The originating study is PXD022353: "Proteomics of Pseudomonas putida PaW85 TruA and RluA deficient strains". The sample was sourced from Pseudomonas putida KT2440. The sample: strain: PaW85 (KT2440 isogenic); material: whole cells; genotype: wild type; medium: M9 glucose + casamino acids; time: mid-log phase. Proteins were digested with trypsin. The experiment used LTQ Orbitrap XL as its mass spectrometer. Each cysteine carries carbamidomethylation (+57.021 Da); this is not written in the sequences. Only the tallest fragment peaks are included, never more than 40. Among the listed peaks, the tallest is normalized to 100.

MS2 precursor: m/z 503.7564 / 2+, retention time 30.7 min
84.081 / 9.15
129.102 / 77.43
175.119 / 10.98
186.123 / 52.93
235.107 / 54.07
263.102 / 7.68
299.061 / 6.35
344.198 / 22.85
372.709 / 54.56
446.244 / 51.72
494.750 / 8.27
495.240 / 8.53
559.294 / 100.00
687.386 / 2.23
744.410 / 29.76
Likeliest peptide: DFGKGGQAAR
Match probability: 0.99
Competing matches: n/a
Mods: none
Chemical formula: C42H67N15O14
Monoisotopic mass: 1005.4992 Da
From protein: Succinate dehydrogenase flavoprotein subunit (sdhA, Q88FA7)
Location: 127-136
Organism: Pseudomonas putida
Order not fixed by the main ion series: G5-A9
Interpreted peaks:
- K-17 immonium, 84.081
- y1, 175.119
- int. GK, 186.123
- a2, 235.107
- b2, 263.102
- y7^2, 344.198
- y8^2, 372.709
- y9^2, 446.244
- parent-18^2, 494.750
- parent-17^2, 495.240
- y6, 559.294
- y7, 687.386
- y8, 744.410